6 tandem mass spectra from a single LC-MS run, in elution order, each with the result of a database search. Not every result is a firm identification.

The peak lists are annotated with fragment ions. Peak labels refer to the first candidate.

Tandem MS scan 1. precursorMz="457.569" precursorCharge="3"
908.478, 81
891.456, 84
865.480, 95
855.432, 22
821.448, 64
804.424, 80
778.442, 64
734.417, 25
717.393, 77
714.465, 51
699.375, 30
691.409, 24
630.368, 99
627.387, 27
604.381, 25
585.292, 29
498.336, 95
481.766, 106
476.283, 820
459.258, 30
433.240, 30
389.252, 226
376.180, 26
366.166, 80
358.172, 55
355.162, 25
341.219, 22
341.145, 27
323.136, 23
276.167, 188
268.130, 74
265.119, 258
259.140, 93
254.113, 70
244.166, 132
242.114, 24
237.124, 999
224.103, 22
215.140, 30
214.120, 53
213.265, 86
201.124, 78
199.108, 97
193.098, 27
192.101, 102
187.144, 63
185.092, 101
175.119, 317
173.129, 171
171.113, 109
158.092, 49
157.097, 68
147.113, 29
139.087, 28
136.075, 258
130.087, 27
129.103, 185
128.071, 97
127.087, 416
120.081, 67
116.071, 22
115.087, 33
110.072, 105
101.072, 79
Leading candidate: no reliable match
Measured neutral mass: 1369.685 Da

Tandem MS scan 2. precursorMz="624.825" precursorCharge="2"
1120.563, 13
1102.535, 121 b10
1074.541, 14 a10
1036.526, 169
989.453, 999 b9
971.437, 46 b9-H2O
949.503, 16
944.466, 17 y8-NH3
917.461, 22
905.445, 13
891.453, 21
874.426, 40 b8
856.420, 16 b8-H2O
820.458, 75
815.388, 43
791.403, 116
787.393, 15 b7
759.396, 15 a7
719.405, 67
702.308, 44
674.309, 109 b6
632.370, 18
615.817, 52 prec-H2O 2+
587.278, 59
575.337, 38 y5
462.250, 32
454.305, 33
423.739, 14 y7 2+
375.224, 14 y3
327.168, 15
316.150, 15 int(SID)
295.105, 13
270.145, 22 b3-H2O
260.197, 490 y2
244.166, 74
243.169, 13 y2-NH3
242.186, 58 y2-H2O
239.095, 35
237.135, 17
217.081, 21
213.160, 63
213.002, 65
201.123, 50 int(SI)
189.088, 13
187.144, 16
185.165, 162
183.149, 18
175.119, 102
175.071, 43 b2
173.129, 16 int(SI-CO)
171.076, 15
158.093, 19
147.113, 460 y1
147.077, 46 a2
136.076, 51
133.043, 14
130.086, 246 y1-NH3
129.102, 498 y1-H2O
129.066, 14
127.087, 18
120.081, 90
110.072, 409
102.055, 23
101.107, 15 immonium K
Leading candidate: SSIDRDISDLK
P(correct): 90%
Modifications: none; Measured neutral mass: 1247.635 Da

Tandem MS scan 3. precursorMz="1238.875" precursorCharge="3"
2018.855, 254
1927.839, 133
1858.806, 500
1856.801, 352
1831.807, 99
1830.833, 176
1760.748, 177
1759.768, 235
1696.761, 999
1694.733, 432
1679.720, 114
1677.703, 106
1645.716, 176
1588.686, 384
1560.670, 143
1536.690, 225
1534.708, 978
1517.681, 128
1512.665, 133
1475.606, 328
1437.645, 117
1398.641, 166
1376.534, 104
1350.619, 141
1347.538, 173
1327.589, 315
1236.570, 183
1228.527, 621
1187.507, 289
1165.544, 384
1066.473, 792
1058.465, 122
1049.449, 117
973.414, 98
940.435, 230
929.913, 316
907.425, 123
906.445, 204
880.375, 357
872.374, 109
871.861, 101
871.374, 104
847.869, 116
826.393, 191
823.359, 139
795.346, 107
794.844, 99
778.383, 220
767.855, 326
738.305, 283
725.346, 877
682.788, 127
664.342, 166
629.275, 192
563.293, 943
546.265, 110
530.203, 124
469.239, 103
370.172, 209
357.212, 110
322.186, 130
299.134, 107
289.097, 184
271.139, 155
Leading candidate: unidentified
Measured neutral mass: 3713.603 Da

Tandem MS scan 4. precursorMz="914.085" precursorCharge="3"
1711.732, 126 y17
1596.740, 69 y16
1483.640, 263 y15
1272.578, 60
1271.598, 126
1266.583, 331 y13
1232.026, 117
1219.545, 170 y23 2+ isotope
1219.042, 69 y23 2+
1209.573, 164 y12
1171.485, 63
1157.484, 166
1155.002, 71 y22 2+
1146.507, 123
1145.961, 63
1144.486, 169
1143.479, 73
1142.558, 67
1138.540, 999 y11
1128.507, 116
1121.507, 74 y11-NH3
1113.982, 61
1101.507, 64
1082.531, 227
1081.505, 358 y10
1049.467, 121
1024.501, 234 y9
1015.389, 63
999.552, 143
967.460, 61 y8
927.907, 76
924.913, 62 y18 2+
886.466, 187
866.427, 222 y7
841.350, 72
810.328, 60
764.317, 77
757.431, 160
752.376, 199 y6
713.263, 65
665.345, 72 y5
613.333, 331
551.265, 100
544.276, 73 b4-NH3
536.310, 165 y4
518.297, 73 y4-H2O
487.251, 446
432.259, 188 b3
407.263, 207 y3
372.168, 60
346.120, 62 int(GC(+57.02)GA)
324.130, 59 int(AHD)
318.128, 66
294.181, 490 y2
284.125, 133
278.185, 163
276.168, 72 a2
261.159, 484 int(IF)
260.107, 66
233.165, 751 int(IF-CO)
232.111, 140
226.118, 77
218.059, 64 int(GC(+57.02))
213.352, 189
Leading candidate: (+57.02)-VFKEMEAHDLGC(+57.02)GAGGGTNSEEIFK
P(correct): 40%
Lower-ranked matches: VFK(+57.02)EMEAHDLGC(+57.02)GAGGGTNSEEIFK (30%); other (30%)
These differ only in where the modification sits.
Measured neutral mass: 2739.233 Da

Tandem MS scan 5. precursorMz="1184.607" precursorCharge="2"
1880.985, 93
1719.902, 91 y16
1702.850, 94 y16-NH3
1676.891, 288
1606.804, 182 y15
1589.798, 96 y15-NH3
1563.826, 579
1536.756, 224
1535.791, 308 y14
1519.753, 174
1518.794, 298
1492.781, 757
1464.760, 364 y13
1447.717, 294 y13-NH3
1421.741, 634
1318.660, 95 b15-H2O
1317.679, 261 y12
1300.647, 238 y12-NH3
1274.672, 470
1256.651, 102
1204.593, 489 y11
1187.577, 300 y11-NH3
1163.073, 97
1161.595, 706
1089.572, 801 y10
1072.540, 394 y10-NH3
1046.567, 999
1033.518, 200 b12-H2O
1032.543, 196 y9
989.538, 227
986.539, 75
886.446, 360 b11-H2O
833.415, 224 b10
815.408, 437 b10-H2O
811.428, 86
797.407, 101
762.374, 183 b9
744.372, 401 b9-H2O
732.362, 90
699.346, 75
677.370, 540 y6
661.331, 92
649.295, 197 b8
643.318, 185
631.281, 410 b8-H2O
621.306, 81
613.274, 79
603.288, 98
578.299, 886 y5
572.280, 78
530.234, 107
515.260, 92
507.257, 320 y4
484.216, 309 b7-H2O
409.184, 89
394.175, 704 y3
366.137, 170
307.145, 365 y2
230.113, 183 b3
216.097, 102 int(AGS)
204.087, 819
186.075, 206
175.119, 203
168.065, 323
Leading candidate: TAGAGSGFLAAFIDGPSK(+43.01)VALSC(+57.02)K
P(correct): 85%
Lower-ranked matches: other (15%)
Modifications: carbamylation on K18 and carbamidomethylation on C23; Protein: Filamin-A (DPMN_032751, A0A9D4RKE0); Measured neutral mass: 2367.199 Da

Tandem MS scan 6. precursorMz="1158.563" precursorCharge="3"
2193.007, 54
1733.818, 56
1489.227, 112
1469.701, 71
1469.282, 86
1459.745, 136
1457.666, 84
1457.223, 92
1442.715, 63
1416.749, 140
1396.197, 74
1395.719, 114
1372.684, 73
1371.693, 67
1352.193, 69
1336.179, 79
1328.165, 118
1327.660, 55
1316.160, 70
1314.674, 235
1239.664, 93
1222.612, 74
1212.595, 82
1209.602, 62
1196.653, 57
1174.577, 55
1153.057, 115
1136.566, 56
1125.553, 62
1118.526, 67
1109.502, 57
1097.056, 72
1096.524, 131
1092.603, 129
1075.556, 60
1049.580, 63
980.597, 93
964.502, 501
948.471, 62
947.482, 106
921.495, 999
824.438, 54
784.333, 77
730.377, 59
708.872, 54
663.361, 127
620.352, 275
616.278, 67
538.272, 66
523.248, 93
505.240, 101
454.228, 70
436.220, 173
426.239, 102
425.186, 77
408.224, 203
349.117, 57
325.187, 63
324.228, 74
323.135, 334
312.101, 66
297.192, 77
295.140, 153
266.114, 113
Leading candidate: not identified
Measured neutral mass: 3472.667 Da

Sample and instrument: The sample was sourced from Dreissena polymorpha. Protease: trypsin. Mass spectrometer: Q Exactive HF.